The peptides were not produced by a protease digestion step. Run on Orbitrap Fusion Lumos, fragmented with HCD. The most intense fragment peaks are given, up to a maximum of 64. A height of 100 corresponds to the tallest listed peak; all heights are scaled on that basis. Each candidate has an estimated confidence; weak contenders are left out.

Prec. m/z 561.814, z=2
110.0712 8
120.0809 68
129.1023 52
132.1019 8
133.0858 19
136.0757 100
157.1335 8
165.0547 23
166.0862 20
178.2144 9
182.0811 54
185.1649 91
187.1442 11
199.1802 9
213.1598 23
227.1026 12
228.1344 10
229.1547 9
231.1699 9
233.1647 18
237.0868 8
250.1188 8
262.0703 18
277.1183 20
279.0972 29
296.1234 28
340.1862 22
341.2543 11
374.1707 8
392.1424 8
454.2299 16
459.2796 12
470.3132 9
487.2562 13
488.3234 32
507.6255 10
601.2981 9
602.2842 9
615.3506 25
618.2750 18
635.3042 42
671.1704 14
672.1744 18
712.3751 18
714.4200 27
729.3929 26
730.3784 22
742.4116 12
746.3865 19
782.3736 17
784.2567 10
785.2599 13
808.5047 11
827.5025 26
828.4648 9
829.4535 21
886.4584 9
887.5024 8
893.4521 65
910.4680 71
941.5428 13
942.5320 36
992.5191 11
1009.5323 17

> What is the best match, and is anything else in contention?
  LVKFPELNY, probability 0.99

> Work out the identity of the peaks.
mz,ion
120.0809,imm F
136.0757,imm Y
182.0811,y1
185.1649,a2
213.1598,b2
227.1026,int. PE
228.1344,int. LN
279.0972,y2-NH3
296.1234,y2
340.1862,int. PEL
341.2543,b3
374.1707,int. FPE
454.2299,int. PELN
470.3132,b4-H2O
487.2562,int. FPEL
488.3234,b4
618.2750,y5-NH3
635.3042,y5
714.4200,b6
782.3736,y6
827.5025,b7
910.4680,y7
941.5428,b8
1009.5323,y8

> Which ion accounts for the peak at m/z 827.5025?
m/z 827.5025 represents b7, namely the first 7 residues (LVKFPEL), charge 1+.

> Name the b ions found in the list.
b2, b3, b4, b6, b7 and b8.